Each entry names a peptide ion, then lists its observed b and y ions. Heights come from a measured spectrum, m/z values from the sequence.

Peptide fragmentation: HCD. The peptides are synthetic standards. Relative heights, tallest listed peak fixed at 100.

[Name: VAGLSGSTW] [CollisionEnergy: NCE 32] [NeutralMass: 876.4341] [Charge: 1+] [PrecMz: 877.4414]
m/e       INTENSITY assignment
228.13    100       b3
306.14    59        y2
205.10    31        y1
171.11    28        b2
537.23    21        y5
341.22    19        b4
485.27    16        b6
393.18    13        y3
428.25    11        b5
450.20    10        y4
707.34    10        y7
778.37    8         y8
572.30    6         b7
650.31    5         y6

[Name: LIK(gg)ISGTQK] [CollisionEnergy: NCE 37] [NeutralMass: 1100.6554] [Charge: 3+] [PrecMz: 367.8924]
m/e       INTENSITY assignment
520.27    100       y5
433.24    34        y4
633.36    34        y6
147.11    28        y1
275.17    22        y2
469.31    22        b3
376.22    21        y3
227.18    18        b2
235.16    3         b3²⁺
875.49    1         y7

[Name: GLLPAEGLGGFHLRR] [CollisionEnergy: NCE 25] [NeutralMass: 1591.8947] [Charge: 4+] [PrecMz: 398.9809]
m/e       INTENSITY assignment
421.74    100       y7²⁺
437.24    83        y12³⁺
506.79    48        y9²⁺
606.83    32        y11²⁺
571.31    24        y10²⁺
474.94    16        y13³⁺
171.11    12        b2
478.28    10        y8²⁺
655.36    10        y12²⁺
393.23    9         y6²⁺
638.35    9         b7
284.20    7         b3
281.50    5         y7³⁺
452.29    4         b5
175.12    3         y1
319.19    3         y8³⁺
381.25    3         b4
581.33    2         b6
364.72    1         y5²⁺

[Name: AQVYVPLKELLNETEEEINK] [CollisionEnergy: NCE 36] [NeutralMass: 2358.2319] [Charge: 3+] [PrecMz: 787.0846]
m/e       INTENSITY assignment
200.10    100       b2
299.17    31        b3
261.16    24        y2
374.24    10        y3
1105.50   9         y9
862.42    8         y7
503.28    7         y4
632.33    7         y5
147.11    6         y1
450.27    6         b8²⁺
462.23    6         b4
899.98    6         y15²⁺
761.37    5         y6
1218.58   5         y10
1460.71   5         y12
794.91    4         y13²⁺
991.46    4         y8
1331.67   4         y11
561.30    2         b5
1028.58   2         b9
1588.81   2         y13
1798.94   2         y15

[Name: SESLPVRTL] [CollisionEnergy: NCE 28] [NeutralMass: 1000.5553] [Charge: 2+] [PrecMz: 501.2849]
m/e       INTENSITY assignment
585.37    100       y5
785.49    42        y7
217.08    25        b2
304.11    23        b3
293.19    11        y5²⁺
698.46    9         y6
389.25    2         y3
488.32    2         y4
417.20    1         b4

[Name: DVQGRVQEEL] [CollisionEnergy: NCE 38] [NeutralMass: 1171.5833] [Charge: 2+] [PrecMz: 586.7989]
m/e       INTENSITY assignment
830.44    100       y7
958.50    94        y8
132.10    70        y1
215.10    51        b2
556.28    44        b5
783.41    44        b7
912.45    43        b8
1041.50   20        b9
655.35    18        b6
343.16    10        b3
773.42    6         y6
390.19    3         y3

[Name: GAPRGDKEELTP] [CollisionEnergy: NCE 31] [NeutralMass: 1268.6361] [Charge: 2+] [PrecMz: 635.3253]
m/e       INTENSITY assignment
577.79    100       b11²⁺
217.12    39        y2
527.27    36        b10²⁺
116.07    33        y1
1053.53   31        b10
470.73    24        b9²⁺
940.45    22        b9
554.27    18        b6
129.07    12        b2
811.41    12        b8
1154.58   11        b11
682.36    9         b7
406.21    7         b8²⁺
382.22    6         b4
571.30    6         y10²⁺
341.69    2         b7²⁺

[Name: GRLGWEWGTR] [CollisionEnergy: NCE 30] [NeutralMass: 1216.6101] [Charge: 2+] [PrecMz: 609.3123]
m/e       INTENSITY assignment
519.27    100       y4
699.36    95        b6
1004.49   68        y8
891.41    66        y7
175.12    55        y1
214.13    35        b2
885.44    29        b7
1043.51   29        b9
648.31    26        y5
942.46    24        b8
834.39    22        y6
333.19    15        y3
570.31    11        b5
327.21    5         b3
502.75    5         y8²⁺
580.80    4         y9²⁺

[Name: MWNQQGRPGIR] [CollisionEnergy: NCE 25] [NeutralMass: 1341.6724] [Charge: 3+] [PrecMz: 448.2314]
m/e       INTENSITY assignment
513.28    100       y9²⁺
606.32    78        y10²⁺
456.26    9         y8²⁺
318.13    8         b2
392.23    4         y7²⁺
442.28    3         y4
175.12    2         y1
328.20    2         y6²⁺

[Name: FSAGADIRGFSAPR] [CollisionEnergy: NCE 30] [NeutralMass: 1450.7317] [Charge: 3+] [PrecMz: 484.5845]
m/e       INTENSITY assignment
609.32    100       y12²⁺
652.84    94        y13²⁺
452.26    66        y8²⁺
573.80    38        y11²⁺
235.11    11        b2
509.78    5         y9²⁺
634.33    5         y6
545.29    4         y10²⁺
175.12    3         y1
272.17    2         y2
430.24    2         y4
343.21    1         y3
395.72    1         y7²⁺
875.44    1         b9